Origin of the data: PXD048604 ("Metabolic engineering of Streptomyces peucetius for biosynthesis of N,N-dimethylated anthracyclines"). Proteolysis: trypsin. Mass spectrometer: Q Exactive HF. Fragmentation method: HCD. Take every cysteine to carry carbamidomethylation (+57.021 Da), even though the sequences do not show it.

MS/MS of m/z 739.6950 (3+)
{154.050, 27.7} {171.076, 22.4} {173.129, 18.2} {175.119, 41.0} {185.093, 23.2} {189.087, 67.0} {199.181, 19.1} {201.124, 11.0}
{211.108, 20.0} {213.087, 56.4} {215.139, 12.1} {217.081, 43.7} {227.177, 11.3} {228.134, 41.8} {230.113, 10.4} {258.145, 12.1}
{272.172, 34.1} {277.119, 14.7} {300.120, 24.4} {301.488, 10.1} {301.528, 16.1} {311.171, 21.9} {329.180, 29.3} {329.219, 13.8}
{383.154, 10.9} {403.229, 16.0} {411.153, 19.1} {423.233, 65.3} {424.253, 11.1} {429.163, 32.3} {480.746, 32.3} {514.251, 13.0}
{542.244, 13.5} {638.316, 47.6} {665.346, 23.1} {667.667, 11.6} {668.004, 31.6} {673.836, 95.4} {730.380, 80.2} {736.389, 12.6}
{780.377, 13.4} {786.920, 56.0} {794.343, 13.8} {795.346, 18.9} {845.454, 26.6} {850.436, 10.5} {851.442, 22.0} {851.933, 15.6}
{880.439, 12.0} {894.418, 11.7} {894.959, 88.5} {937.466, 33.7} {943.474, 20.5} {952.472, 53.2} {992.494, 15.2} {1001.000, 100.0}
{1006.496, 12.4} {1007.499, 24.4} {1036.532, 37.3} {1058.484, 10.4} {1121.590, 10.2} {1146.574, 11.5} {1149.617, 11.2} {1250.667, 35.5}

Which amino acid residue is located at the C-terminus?
Arginine, i.e. R.

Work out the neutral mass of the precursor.
From (m/z − 1.00728) × 3 we get 2216.063 Da.

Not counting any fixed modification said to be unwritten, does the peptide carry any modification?
No, nothing to report.

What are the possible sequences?
- SEPDSELLASLDDQGRESLR: 99%

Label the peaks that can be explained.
{"y18(2+)": 1001.000, "y12(2+)": 673.836, "y16(2+)": 894.959, "y13(2+)": 730.380, "a2": 189.087, "y7(2+)": 423.233, "int PD": 213.087, "y14(2+)": 786.920, "y17(2+)": 952.472, "y11(2+)": 638.316, "b2": 217.081, "y1": 175.119, "b4": 429.163, "y8(2+)": 480.746, "y7": 845.454, "int PDS": 300.120, "int PD-CO": 185.093, "y15(2+)": 851.442, "int LL-CO": 199.181, "b4-H2O": 411.153, "int SL-CO": 173.129, "y18-NH3(2+)": 992.494, "int PDSEL": 542.244, "y18(3+)": 667.667, "int LL": 227.177, "int SL": 201.124, "y9-NH3": 1058.484}
Probable co-eluting peptide: VQTIVSNAFELEK (2+, m/z 739.40): b2 228.134, b3 329.180, y5 665.346, y6 736.389, y7 850.436, y8 937.466, y9 1036.532, y10 1149.617, y11 1250.667